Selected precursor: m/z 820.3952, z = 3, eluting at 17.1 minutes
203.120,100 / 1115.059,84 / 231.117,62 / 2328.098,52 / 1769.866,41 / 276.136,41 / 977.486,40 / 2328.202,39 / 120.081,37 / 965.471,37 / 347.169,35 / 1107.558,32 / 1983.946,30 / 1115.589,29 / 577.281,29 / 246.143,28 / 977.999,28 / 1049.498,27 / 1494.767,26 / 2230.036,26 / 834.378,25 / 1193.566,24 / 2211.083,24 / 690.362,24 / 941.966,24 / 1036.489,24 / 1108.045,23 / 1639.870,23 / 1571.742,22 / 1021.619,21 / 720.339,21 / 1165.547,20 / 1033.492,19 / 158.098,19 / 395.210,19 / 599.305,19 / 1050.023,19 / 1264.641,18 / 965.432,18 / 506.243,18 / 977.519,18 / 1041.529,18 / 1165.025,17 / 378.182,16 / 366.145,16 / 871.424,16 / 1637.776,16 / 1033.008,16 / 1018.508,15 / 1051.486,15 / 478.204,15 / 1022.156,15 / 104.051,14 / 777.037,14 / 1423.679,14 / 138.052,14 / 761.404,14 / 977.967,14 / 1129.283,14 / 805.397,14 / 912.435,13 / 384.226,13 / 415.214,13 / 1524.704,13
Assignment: MVFQALAQYQKDAPDHQELNL, fairly high, 90%
Mods: none; Molecular formula: C109H167N29O34S; Mass error: -12.7 ppm; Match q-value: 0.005; Species: Homo sapiens; Stretches of unproven order: Q8-D12, P14-L19
Ion assignments: 104.051: imm(M), 120.081: imm(F), 203.120: a2, 231.117: b2, 246.143: y2, 276.136: internal-FQ, 378.182: b3, 384.226: internal-QALA, 478.204: internal-PDHQ, 506.243: b4, 577.281: b5, 599.305: y5-NH3, 690.362: b6, 761.404: b7, 941.966: y16^2, 965.471: y8, 977.486: y17^2, 977.967: b17-NH3^2, 1018.508: y9-H2O, 1033.008: y18-NH3^2, 1036.489: y9, 1041.529: y18^2, 1107.558: b19^2, 1115.059: y19^2, 1423.679: b12, 1494.767: b13, 1769.866: y15, 2211.083: y19-H2O, 2328.098: b20, 2328.202: y20

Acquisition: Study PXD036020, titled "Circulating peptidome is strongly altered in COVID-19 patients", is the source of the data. Sample: Homo sapiens. Plasma peptides enriched on QAE Sephadex A-25 anion exchange resin, eluted with 0.5% formic acid, heat-desorbed at 60 °C, C18 SPE desalted; reversed-phase C18 LC-MS/MS in positive ion mode. Experimental condition: material: citrate plasma; extract: peptides (anion exchange enrichment, C18 SPE); clinical group: SARS-CoV-2 negative control. Measurement was carried out with no protease digestion. MS/MS acquired on Q Exactive Plus.